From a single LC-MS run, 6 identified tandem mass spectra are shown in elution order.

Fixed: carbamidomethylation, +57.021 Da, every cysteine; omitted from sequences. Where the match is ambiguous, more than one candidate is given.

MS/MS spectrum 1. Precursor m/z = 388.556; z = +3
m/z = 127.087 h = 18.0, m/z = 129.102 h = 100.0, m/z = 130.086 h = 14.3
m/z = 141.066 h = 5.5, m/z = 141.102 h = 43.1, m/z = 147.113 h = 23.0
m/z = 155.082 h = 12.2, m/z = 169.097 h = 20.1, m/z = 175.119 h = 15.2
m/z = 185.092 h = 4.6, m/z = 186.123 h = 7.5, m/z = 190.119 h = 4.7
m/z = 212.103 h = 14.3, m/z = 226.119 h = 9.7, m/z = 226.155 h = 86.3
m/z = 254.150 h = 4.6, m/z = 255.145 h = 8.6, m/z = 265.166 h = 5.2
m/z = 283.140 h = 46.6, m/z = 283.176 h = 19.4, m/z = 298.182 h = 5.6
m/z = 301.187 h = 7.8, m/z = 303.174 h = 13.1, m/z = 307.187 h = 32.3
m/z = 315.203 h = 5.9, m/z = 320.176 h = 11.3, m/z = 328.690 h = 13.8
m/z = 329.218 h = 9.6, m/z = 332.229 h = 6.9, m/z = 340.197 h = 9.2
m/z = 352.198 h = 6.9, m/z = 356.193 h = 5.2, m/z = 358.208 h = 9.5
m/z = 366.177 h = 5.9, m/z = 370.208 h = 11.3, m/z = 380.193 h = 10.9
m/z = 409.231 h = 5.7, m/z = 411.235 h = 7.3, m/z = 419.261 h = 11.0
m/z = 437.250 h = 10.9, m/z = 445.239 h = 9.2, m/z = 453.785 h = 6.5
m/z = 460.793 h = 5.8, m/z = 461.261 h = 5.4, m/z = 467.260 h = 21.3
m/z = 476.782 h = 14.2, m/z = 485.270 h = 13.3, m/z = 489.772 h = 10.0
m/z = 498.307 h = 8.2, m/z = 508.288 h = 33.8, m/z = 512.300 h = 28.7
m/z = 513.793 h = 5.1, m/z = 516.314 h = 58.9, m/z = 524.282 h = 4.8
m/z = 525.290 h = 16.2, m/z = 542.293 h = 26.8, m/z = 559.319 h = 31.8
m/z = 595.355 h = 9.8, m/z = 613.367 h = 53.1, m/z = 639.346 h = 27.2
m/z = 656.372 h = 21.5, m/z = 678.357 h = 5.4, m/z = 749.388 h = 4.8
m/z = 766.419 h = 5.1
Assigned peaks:
- 147.113: y1
- 332.229: y3
- 419.261: y4
- 516.314: y5
- 613.367: y6
- 307.187: y6++
- 476.782: y10++
- 512.300: y11++
- 141.066: b1
- 212.103: b2
- 129.102: y1-H2O
- 130.086: y1-NH3
- 315.203: y3-NH3
- 498.307: y5-H2O
- 595.355: y6-H2O
- 298.182: y6-H2O++
- 283.140: internal-AGGP
- 283.176: internal-GPK
- 340.197: internal-GGPK
- 370.208: internal-PSGK
- 467.260: internal-PPSGK
Top candidate: (carb)-PAGGPKPPSGKK [0.99]
Explained intensity: 46% | Source protein: T-complex protein 1 subunit theta (CCT8, P50990)

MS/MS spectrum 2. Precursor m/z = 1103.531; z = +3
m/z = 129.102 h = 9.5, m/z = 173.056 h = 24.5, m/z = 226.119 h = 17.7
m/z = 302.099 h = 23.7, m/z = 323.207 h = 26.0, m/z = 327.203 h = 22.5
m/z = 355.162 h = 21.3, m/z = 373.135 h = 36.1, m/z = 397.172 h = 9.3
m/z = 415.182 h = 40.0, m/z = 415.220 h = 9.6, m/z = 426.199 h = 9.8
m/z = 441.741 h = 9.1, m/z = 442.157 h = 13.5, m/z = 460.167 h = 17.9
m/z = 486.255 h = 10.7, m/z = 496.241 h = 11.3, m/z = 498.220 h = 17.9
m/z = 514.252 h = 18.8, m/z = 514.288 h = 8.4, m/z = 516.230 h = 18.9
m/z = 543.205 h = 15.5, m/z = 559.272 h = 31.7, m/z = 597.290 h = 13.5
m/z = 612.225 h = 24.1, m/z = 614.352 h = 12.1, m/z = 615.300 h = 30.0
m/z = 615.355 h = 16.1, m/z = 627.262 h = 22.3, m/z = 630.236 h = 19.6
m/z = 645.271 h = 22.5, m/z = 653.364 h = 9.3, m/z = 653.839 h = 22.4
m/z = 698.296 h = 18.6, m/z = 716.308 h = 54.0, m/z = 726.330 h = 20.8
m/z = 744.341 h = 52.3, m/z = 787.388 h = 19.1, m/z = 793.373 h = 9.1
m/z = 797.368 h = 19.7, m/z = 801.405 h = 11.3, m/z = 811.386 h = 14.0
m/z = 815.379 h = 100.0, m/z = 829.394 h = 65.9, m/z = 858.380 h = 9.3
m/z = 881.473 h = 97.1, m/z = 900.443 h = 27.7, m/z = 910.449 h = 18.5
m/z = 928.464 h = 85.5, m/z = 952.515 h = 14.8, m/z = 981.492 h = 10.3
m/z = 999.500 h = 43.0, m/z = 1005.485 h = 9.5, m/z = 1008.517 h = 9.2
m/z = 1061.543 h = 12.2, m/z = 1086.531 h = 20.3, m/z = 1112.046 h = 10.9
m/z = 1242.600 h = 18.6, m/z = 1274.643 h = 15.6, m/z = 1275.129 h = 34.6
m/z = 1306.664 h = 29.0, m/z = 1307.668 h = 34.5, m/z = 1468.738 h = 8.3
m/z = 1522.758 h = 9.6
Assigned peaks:
- 559.272: y5
- 881.473: y8
- 952.515: y9
- 1306.664: y12
- 653.839: y12++
- 1522.758: y14
- 1274.643: y25++
- 1468.738: y29++
- 173.056: b1
- 302.099: b2
- 373.135: b3
- 460.167: b4
- 858.380: b8
- 129.102: y1-H2O
- 442.157: b4-H2O
- 543.205: b5-H2O
- 630.236: b6-H2O
- 323.207: internal-PPK
- 327.203: internal-PTK
- 355.162: internal-EPQ
- 426.199: internal-PQEA
- 653.364: internal-PTKPTQ
- 1307.668: y12 iso1
Top candidate: (carb)-EEASTSLPTKPTQGASSASEPQEAPPKPAEDK [0.90]
Explained intensity: 34% | Source protein: Putative lipid scramblase CLPTM1 (CLPTM1, O96005)

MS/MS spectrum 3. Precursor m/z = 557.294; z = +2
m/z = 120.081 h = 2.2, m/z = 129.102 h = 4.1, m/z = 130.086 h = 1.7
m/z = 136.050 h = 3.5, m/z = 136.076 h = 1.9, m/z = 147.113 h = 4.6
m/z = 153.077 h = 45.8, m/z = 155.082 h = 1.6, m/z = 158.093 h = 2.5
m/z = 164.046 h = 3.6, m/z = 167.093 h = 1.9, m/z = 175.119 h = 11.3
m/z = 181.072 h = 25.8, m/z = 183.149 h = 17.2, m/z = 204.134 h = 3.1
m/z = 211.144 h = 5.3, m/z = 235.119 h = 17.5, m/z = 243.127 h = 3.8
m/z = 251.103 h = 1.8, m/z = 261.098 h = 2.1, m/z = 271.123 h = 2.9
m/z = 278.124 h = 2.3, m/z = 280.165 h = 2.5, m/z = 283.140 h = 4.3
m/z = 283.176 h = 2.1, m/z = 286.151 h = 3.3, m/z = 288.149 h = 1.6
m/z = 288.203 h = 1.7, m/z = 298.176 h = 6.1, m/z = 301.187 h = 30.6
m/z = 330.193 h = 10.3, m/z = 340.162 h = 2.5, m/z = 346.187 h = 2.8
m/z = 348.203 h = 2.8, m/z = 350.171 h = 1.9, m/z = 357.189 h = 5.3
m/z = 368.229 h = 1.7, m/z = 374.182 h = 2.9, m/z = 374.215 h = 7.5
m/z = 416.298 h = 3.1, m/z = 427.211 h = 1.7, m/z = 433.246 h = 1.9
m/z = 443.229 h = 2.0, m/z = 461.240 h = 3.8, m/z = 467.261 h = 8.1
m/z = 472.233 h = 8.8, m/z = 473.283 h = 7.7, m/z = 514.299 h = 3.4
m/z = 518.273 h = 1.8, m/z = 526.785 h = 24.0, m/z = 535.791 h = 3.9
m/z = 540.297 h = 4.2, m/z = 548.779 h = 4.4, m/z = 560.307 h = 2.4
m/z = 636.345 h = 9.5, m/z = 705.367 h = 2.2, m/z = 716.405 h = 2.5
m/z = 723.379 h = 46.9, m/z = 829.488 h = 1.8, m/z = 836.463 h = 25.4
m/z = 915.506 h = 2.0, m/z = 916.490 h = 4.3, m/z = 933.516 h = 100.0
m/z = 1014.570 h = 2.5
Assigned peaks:
- 175.119: y1
- 374.215: y3
- 473.283: y4
- 636.345: y5
- 723.379: y6
- 836.463: y7
- 933.516: y8
- 467.261: y8++
- 181.072: b1
- 278.124: b2
- 158.093: y1-NH3
- 286.151: y2-NH3
- 357.189: y3-NH3
- 705.367: y6-H2O
- 915.506: y8-H2O
- 916.490: y8-NH3
- 153.077: a1
- 548.779: precursor-NH3++
- 183.149: internal-PL-CO
- 211.144: internal-PL
- 251.103: internal-SY
- 280.165: internal-PLS-H2O
- 298.176: internal-PLS
- 350.171: internal-SYV
- 461.240: internal-PLSY
- 560.307: internal-PLSYV
- 136.076: Y immonium
Top candidate: (carb)-HPLSYVAQR [0.99]
Explained intensity: 67% | Source protein: V-type immunoglobulin domain-containing suppressor of T-cell activation (VSIR, Q9H7M9)

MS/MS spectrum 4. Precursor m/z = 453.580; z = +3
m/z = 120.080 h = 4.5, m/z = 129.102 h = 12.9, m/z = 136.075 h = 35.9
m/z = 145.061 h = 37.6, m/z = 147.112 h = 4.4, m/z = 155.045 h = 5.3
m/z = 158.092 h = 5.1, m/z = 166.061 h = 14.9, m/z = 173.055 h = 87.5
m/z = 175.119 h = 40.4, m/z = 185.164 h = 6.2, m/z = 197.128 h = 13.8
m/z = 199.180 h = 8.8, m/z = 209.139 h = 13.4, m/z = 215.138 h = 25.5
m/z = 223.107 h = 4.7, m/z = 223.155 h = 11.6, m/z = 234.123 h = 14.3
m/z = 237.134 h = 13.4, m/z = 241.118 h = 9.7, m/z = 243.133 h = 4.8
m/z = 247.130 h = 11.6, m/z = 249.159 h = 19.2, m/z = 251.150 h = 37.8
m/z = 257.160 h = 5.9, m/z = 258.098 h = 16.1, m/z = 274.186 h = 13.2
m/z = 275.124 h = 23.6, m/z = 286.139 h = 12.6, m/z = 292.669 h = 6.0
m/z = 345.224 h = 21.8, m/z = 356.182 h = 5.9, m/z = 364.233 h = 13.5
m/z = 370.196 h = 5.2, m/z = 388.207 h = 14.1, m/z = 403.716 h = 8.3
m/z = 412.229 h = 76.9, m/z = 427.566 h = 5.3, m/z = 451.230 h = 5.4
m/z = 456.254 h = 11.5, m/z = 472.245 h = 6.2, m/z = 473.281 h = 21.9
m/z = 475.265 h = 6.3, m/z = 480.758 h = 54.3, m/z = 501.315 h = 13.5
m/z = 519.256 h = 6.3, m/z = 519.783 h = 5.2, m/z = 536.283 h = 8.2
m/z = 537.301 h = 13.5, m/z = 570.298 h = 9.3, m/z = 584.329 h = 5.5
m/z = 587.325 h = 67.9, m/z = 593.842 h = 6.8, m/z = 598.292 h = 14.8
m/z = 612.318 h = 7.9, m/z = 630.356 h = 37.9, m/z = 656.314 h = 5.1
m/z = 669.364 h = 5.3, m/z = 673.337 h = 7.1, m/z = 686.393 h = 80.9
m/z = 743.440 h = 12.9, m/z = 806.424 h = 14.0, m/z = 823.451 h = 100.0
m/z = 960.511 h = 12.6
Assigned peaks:
- 175.119: y1
- 274.186: y2
- 345.224: y3
- 473.281: y4
- 587.325: y5
- 686.393: y6
- 823.451: y7
- 412.229: y7++
- 960.511: y8
- 480.758: y8++
- 537.301: y9++
- 593.842: y10++
- 173.055: b1
- 286.139: b2
- 536.283: b4
- 673.337: b5
- 158.092: y1-NH3
- 257.160: y2-NH3
- 456.254: y4-NH3
- 570.298: y5-NH3
- 669.364: y6-NH3
- 806.424: y7-NH3
- 403.716: y7-NH3++
- 472.245: y8-NH3++
- 145.061: a1
- 209.139: internal-HV-CO
- 223.155: internal-LH-CO
- 237.134: internal-HV
- 247.130: internal-HH-CO
- 251.150: internal-LH
- 275.124: internal-HH
- 364.233: internal-ILH
- 388.207: internal-LHH
Top candidate: (carb)-EILHHVNQAVR [0.99]
Explained intensity: 72% | Source protein: Rho guanine nucleotide exchange factor 1 (ARHGEF1, Q92888)

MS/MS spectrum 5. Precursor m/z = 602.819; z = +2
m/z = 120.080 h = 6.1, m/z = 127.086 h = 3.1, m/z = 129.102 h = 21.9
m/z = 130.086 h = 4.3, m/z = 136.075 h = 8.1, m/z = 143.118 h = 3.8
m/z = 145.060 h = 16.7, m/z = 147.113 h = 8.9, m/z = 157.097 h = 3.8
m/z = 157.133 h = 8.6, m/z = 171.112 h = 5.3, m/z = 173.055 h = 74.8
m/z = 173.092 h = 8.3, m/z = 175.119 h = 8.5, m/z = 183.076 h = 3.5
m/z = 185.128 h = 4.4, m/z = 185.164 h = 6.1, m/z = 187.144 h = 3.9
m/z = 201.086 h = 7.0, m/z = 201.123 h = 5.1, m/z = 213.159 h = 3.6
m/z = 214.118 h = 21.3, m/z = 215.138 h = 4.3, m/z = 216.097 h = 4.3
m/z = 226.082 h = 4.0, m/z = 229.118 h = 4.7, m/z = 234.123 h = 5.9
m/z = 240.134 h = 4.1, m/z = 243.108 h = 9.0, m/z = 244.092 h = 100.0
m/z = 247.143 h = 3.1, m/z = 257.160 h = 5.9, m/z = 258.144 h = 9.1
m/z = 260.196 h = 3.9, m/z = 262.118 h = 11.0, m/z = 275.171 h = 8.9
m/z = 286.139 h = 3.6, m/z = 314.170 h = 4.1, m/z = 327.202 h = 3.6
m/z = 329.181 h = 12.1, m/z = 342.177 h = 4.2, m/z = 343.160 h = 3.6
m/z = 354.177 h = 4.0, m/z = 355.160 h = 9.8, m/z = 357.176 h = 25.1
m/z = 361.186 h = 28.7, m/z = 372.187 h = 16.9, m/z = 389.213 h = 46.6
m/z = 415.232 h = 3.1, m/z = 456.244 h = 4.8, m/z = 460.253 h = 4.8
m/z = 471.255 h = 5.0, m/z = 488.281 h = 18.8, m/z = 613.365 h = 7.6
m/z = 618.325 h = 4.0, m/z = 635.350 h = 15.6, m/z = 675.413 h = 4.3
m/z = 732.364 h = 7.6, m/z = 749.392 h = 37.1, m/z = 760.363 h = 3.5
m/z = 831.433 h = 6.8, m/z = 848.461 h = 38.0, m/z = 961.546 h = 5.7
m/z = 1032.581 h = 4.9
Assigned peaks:
- 147.113: y1
- 275.171: y2
- 389.213: y3
- 488.281: y4
- 635.350: y5
- 749.392: y6
- 848.461: y7
- 961.546: y8
- 1032.581: y9
- 173.055: b1
- 244.092: b2
- 357.176: b3
- 456.244: b4
- 129.102: y1-H2O
- 130.086: y1-NH3
- 257.160: y2-H2O
- 258.144: y2-NH3
- 372.187: y3-NH3
- 471.255: y4-NH3
- 618.325: y5-NH3
- 732.364: y6-NH3
- 831.433: y7-NH3
- 226.082: b2-H2O
- 145.060: a1
- 216.097: a2
- 329.181: a3
- 157.133: internal-AI-CO
- 185.128: internal-AI
- 185.164: internal-IV-CO
- 213.159: internal-IV
- 214.118: internal-VN
- 234.123: internal-NF-CO
- 243.108: internal-NQ
- 247.143: internal-FV
- 262.118: internal-NF
- 327.202: internal-IVN
- 342.177: internal-VNQ
- 361.186: internal-VNF
- 460.253: internal-VNFV
- 120.080: F immonium
Top candidate: (carb)-EAIVNFVNQK [0.99]
Explained intensity: 84% | Source protein: Gamma-parvin (PARVG, Q9HBI0)

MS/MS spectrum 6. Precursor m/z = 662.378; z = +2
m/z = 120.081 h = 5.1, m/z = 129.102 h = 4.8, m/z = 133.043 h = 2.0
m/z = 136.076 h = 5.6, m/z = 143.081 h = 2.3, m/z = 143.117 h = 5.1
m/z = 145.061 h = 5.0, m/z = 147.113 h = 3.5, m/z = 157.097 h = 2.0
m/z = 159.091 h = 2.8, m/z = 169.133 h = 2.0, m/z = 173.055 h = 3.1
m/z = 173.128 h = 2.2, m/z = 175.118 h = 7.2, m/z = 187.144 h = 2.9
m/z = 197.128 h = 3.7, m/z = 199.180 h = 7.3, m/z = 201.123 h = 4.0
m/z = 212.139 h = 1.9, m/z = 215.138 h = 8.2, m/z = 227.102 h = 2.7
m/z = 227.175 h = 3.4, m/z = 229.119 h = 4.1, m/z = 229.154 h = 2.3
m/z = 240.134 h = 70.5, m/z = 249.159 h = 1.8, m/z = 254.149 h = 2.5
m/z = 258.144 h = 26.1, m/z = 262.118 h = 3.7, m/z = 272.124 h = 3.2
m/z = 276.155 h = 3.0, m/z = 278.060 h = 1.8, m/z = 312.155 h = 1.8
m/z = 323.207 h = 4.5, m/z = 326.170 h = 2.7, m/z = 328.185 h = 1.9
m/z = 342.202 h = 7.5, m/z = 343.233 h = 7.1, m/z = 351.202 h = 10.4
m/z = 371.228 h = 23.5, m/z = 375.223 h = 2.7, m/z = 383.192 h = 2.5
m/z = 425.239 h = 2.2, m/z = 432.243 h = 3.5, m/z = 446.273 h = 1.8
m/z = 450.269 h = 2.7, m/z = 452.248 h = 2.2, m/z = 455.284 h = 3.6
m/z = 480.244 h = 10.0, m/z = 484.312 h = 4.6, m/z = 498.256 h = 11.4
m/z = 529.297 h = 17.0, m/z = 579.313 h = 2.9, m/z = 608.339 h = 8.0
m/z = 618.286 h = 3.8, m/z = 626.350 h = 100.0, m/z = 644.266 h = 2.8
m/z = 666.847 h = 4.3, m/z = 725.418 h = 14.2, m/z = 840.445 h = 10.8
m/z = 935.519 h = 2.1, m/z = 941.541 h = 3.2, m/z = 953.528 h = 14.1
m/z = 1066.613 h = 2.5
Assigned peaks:
- 147.113: y1
- 276.155: y2
- 375.223: y3
- 432.243: y4
- 529.297: y5
- 626.350: y6
- 725.418: y7
- 840.445: y8
- 953.528: y9
- 1066.613: y10
- 145.061: b1
- 258.144: b2
- 371.228: b3
- 484.312: b4
- 129.102: y1-H2O
- 608.339: y6-H2O
- 935.519: y9-H2O
- 240.134: b2-H2O
- 343.233: a3
- 157.097: internal-GV
- 169.133: internal-VP-CO
- 197.128: internal-VP
- 199.180: internal-LI-CO
- 201.123: internal-LD-CO
- 227.175: internal-LI
- 229.119: internal-LD
- 254.149: internal-PGV
- 312.155: internal-DVP
- 328.185: internal-LDV
- 342.202: internal-ILD
- 351.202: internal-VPPG
- 383.192: internal-PGVE
- 425.239: internal-LDVP
- 455.284: internal-LILD
- 480.244: internal-PPGVE
Top candidate: (carb)-TLILDVPPGVEK [0.99]
Explained intensity: 79% | Source protein: Receptor-type tyrosine-protein phosphatase C (PTPRC, P08575)

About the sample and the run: This sample is of Homo sapiens origin. Experimental condition: clinical group: histologically normal; time: adult; material: monocytes; extract: basic reversed-phase peptide fractionation; method: basic reversed-phase fractionation, LTQ Orbitrap Elite; fraction: 13. Digestion was done with trypsin. Fragmentation by HCD.